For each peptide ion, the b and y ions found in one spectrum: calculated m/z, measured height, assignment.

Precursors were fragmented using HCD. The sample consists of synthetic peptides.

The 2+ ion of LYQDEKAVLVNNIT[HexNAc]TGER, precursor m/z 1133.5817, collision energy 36
175.119 40 y1
277.155 45 b2
361.183 21 y3
405.213 27 b3
462.231 30 y4
520.240 34 b4
649.283 31 b5
766.358 20 y5
777.378 8 b6
848.415 89 b7
879.442 9 y6
947.483 48 b8
993.485 21 y7
1060.567 21 b9
1107.528 63 y8
1206.596 75 y9
1319.680 100 y10
1418.749 69 y11
1489.786 85 y12
1617.881 10 y13

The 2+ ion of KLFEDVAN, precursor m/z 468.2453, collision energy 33
133.061 100 y1
204.098 18 y2
242.186 5 b2
389.255 6 b3
518.297 7 b4
633.324 36 b5
732.393 23 b6
803.430 9 b7

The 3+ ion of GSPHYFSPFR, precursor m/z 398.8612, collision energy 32
145.061 13 b2
175.119 55 y1
210.124 26 y3++
322.187 43 y2
345.156 2 b6++
379.172 9 b4
419.240 100 y3
477.235 8 y7++
506.272 33 y4
542.236 13 b5
653.341 31 y5
689.304 9 b6
816.404 39 y6
953.463 9 y7

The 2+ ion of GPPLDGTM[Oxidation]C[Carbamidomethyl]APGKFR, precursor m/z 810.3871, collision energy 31
155.081 100 b2
175.119 22 y1
252.134 73 b3
322.187 26 y2
365.218 19 b4
480.245 58 b5
507.304 5 y4
570.768 13 y10++
604.357 95 y5
628.282 16 y11++
638.314 4 b7
675.394 25 y6
684.824 5 y12++
733.350 36 y13++
781.876 44 y14++
835.424 36 y7
982.460 19 y8
1016.418 13 b10
1083.507 15 y9
1140.529 87 y10
1255.556 63 y11
1298.587 4 b13
1368.640 23 y12
1465.693 84 y13

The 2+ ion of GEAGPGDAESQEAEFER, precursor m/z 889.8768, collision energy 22
175.119 7 y1
187.071 5 b2
258.108 3 b3
304.162 6 y2
315.130 7 b4
412.183 2 b5
451.230 17 y3
469.204 5 b6
580.273 12 y4
584.231 12 b7
651.310 13 y5
655.268 9 b8
732.815 97 y13++
761.326 100 y14++
780.352 12 y6
784.311 14 b9
796.845 90 y15++
861.366 2 y16++
871.343 5 b10
908.411 9 y7
995.443 28 y8
999.401 4 b11
1124.485 18 y9
1128.444 4 b12
1195.523 18 y10
1199.481 4 b13
1310.550 7 y11
1328.524 6 b14
1367.571 4 y12
1464.624 9 y13
1475.592 2 b15
1521.645 3 y14
1604.635 3 b16

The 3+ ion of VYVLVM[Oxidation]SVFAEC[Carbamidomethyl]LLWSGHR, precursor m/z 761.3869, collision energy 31
175.119 21 y1
263.139 100 b2
362.207 27 b3
369.199 11 y3
456.231 27 y4
475.292 9 b4
642.311 38 y5
688.332 8 y11++
755.395 23 y6
781.383 8 y13++
808.427 55 b7
854.900 13 y14++
868.479 8 y7
904.435 14 y15++
907.496 26 b8
960.977 3 y16++
1028.509 15 y8
1157.552 14 y9
1228.589 19 y10
1375.658 23 y11
1561.758 3 y13

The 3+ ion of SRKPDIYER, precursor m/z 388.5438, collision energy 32
175.119 41 y1
244.140 18 b2
292.661 41 b5++
304.162 29 y2
372.235 30 b3
460.745 9 y7++
467.225 100 y3
580.309 36 y4
584.315 47 b5
695.336 19 y5
792.389 7 y6

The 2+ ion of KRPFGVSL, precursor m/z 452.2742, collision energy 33
132.102 57 y1
219.134 100 y2
285.203 17 b2
293.677 5 b5++
343.211 12 b6++
386.727 13 b7++
529.325 9 b4
586.346 44 b5
619.345 4 y6
685.414 76 b6
772.446 18 b7
775.446 8 y7

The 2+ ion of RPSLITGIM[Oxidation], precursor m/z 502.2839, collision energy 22
166.053 91 y1
254.161 2 b2
279.137 7 y2
336.159 6 y3
363.219 2 b7++
419.761 6 b8++
437.206 14 y4
454.277 3 b4
550.291 3 y5
567.361 19 b5
668.409 13 b6
725.430 23 b7
838.515 100 b8

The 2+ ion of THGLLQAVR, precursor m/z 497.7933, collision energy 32
175.119 7 y1
239.114 50 b2
274.187 1 y2
296.135 9 b3
345.224 3 y3
409.219 4 b4
447.269 44 y8++
473.283 7 y4
522.303 2 b5
586.367 13 y5
699.451 11 y6
721.399 1 b7
756.473 100 y7

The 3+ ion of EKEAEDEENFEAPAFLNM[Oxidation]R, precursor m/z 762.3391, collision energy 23
175.119 4 y1
432.723 90 y7++
436.197 11 y3
458.225 2 b4
468.242 27 y8++
537.715 5 b9++
549.281 12 y4
587.267 2 b5
606.298 2 y10++
611.249 13 b10++
675.770 24 b11++
696.350 15 y5
702.294 9 b6
711.289 31 b12++
759.815 4 b13++
767.387 6 y6
795.334 5 b14++
831.337 4 b7
864.440 100 y7
868.868 5 b15++
925.410 2 b16++
935.477 25 y8
960.379 2 b8
1064.519 10 y9
1074.422 8 b9
1221.491 5 b10
1350.533 6 b11
1421.570 15 b12

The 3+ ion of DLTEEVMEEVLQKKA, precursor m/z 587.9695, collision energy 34
218.150 38 y2
229.118 90 b2
330.166 19 b3
343.732 5 y6++
346.245 38 y3
408.253 5 y7++
459.209 29 b4
472.774 5 y8++
474.303 24 y4
538.294 29 y9++
587.388 48 y5
587.829 33 y10++
652.350 48 y11++
686.456 19 y6
716.871 38 y12++
767.395 100 y13++
815.499 29 y7
944.541 33 y8
1075.582 48 y9
1174.650 14 y10
1303.693 5 y11

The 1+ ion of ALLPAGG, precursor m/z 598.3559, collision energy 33
185.128 13 b2
204.098 7 y3
298.213 3 b3
301.151 100 y4
414.235 9 y5

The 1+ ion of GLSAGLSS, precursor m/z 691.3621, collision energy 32
171.113 74 b2
193.082 62 y2
258.145 82 b3
329.182 87 b4
363.187 15 y4
386.203 100 b5
434.225 16 y5
499.287 59 b6